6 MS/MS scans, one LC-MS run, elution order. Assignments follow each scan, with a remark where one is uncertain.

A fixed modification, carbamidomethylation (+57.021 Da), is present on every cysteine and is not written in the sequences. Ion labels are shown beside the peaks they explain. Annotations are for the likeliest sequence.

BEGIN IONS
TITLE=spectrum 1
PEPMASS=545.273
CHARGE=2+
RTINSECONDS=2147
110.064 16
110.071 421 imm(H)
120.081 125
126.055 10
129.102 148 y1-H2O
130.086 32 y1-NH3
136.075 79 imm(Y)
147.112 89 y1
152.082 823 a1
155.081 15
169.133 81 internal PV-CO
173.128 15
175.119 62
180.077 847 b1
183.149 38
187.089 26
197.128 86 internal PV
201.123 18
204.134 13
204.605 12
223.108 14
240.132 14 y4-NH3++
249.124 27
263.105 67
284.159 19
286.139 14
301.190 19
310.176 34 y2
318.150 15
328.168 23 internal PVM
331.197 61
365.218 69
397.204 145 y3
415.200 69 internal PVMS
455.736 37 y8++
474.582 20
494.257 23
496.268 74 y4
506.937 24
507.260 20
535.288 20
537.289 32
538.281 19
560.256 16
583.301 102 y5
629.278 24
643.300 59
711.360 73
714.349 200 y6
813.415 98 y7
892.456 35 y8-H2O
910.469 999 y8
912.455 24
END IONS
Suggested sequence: [+42.0106]-HPVMSVSYK [confident, 99%]
Modifications: acetylation on the N-terminus | Monoisotopic mass: 1088.5325 Da | Explained intensity: 81% | Cleavages seen: 8 of 8 | Protein: Proton-activated chloride channel (PACC1, Q9H813) | Neutral mass: 1088.531 Da

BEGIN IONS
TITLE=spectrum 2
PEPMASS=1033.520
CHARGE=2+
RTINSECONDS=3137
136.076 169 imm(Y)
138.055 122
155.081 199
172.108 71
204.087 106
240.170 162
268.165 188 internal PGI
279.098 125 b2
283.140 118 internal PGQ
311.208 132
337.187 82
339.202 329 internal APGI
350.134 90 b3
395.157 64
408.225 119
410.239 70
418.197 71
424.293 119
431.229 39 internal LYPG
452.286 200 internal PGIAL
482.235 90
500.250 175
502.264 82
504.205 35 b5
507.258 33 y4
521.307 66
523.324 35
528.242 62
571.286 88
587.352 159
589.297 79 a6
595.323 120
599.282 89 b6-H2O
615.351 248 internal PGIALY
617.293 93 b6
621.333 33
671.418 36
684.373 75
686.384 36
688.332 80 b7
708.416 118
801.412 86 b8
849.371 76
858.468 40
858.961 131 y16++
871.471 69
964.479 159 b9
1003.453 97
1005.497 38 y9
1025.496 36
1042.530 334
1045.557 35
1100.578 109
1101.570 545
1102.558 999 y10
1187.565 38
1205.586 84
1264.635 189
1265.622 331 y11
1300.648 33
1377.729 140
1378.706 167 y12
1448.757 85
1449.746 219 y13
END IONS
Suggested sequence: YDAPGIALYPGQAQ[+0.9840]LLSCK [possible, 50%]; else YDAPGIALYPGQ[+0.9840]AQLLSCK [possible, 40%]
Protein: Proton-activated chloride channel (PACC1, Q9H813) | Neutral mass: 2065.025 Da

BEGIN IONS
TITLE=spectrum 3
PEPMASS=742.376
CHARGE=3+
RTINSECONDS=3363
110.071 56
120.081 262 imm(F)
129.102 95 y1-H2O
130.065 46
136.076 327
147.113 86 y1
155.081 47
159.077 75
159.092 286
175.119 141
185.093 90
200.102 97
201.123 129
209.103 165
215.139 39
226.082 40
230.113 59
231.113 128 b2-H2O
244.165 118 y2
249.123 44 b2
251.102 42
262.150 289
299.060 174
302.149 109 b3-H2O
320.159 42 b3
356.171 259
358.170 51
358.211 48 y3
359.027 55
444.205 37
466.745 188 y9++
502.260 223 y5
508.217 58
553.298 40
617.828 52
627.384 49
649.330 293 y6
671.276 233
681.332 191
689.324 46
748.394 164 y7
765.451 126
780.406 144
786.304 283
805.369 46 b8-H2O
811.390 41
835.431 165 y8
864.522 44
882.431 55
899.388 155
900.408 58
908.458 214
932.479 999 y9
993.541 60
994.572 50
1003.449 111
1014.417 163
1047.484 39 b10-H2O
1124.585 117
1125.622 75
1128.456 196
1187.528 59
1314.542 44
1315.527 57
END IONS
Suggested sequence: FTALSSESIENLPSVFGSNPK isolated at M+1 [probable, 90%]
Modifications: none | Monoisotopic mass: 2223.1059 Da | Explained intensity: 37% | Cleavages seen: 10 of 20 | Protein: Golgi-specific brefeldin A-resistance guanine nucleotide exchange factor 1 (GBF1, Q92538) | Neutral mass: 2224.106 Da (M+1 peak)

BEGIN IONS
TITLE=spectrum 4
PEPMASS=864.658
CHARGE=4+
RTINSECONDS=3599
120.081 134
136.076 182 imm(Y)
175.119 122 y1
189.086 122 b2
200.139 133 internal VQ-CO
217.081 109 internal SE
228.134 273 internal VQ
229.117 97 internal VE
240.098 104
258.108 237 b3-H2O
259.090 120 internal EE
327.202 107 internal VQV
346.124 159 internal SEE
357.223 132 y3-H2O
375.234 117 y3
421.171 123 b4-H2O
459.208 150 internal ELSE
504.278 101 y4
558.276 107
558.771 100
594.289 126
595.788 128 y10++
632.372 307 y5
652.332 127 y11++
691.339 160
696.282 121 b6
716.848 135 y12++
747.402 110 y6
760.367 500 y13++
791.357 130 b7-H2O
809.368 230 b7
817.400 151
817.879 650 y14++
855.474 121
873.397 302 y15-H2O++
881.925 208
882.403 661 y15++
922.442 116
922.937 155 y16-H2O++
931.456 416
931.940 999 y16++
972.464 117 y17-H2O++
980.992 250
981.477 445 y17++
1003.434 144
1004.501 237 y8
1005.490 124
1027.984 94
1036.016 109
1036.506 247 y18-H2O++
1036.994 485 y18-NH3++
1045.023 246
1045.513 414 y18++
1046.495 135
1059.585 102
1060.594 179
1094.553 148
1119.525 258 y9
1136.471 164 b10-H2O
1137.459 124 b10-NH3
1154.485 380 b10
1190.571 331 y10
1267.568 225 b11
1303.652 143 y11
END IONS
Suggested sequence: STSYQELSEELVQVVEN[+0.9840]SELADEQDKETVR [confident, 99%]
Modifications: deamidation on N17 | Monoisotopic mass: 3454.6111 Da | Explained intensity: 76% | Cleavages seen: 21 of 29 | Protein: Proton-activated chloride channel (PACC1, Q9H813) | Neutral mass: 3454.603 Da

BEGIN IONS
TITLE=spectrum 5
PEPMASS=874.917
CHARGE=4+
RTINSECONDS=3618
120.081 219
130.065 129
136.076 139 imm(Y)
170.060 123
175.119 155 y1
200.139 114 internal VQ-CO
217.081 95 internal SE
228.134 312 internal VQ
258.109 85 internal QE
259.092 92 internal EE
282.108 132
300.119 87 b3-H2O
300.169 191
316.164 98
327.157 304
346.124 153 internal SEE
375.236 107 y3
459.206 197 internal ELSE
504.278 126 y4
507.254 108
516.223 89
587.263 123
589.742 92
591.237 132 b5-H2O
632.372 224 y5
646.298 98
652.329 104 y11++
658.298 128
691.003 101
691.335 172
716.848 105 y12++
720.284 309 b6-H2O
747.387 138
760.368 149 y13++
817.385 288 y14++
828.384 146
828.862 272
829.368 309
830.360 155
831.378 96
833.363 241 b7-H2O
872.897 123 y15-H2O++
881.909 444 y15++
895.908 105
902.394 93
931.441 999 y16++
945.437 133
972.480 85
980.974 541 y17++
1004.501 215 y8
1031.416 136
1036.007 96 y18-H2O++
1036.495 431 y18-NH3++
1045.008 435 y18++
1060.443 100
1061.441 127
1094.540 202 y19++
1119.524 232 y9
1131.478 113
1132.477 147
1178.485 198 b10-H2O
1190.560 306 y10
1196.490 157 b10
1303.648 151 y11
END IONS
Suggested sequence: [+42.0106]-STSYQELSEELVQVVENSELADEQDKETVR [confident, 99%]
Modifications: acetylation on the N-terminus | Monoisotopic mass: 3495.6377 Da | Explained intensity: 65% | Cleavages seen: 17 of 29 | Protein: Proton-activated chloride channel (PACC1, Q9H813) | Neutral mass: 3495.639 Da

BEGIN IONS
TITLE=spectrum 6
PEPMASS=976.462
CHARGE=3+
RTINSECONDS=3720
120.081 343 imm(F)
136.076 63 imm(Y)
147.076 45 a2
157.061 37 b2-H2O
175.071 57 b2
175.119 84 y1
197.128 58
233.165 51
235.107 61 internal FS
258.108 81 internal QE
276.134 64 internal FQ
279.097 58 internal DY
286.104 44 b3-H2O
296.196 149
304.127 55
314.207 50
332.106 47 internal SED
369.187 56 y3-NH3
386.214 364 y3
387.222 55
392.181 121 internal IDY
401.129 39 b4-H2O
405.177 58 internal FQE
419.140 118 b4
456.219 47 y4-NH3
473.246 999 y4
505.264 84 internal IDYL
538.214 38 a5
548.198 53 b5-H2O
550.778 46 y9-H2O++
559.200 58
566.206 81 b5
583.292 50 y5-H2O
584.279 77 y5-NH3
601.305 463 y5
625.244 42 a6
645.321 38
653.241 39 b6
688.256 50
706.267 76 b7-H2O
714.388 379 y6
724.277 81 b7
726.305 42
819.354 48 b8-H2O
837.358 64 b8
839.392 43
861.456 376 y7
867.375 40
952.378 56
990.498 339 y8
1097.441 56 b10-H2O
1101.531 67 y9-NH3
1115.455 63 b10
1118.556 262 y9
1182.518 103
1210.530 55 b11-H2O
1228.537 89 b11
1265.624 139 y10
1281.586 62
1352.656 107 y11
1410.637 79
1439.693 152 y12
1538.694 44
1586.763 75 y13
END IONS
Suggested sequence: SSEDFSAIDYLLFSSFQEFLQSPNR [confident, 99%]
Modifications: none | Monoisotopic mass: 2926.3661 Da | Explained intensity: 86% | Cleavages seen: 20 of 24 | Protein: Proton-activated chloride channel (PACC1, Q9H813) | Neutral mass: 2926.364 Da

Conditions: Species: Homo sapiens. Proteins were cut into peptides with trypsin. Fragmentation = HCD.